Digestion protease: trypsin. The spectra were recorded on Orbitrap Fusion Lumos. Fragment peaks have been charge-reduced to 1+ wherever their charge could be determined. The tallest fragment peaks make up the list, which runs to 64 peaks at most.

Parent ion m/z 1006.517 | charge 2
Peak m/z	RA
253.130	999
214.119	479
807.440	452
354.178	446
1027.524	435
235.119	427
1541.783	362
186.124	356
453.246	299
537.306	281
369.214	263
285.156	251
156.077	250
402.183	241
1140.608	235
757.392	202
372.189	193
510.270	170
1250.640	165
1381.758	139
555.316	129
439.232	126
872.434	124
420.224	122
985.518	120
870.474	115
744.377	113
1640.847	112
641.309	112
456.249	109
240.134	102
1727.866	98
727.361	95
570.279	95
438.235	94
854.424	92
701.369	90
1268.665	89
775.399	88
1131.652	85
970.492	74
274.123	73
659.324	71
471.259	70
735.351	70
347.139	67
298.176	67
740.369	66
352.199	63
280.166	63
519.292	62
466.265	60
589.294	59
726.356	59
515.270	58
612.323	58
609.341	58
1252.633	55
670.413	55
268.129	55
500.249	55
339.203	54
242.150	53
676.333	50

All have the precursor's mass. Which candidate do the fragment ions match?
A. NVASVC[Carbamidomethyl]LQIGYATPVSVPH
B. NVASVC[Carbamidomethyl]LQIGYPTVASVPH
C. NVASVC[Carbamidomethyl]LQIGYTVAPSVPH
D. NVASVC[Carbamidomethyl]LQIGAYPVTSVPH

B fits best.

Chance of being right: 0.99
Assignments:
y1: 156.08
y2: 253.13
y3: 352.20
y4: 439.23
y5: 510.27
y6: 609.34
y8: 807.44
y9: 970.49
y10: 1027.52
y11: 1140.61
y12: 1268.67
y13: 1381.76
y14: 1541.78
y15: 1640.85
y16: 1727.87
b2: 214.12
b3: 285.16
b4: 372.19
b5: 471.26
b7: 744.38
b8: 872.43
b9: 985.52
y2-H2O: 235.12
y12-H2O: 1250.64
b3-NH3: 268.13
b4-H2O: 354.18
b5-H2O: 453.25
b7-H2O: 726.36
b8-H2O: 854.42
a2: 186.12
int. LQ: 242.15
int. C[Carbamidomethyl]L: 274.12
int. PTV-H2O: 280.17
int. PTV: 298.18
int. SVC[Carbamidomethyl]: 347.14
int. PTVA: 369.21
int. C[Carbamidomethyl]LQ: 402.18
int. PTVAS: 456.25
int. C[Carbamidomethyl]LQI: 515.27
int. PTVASV: 555.32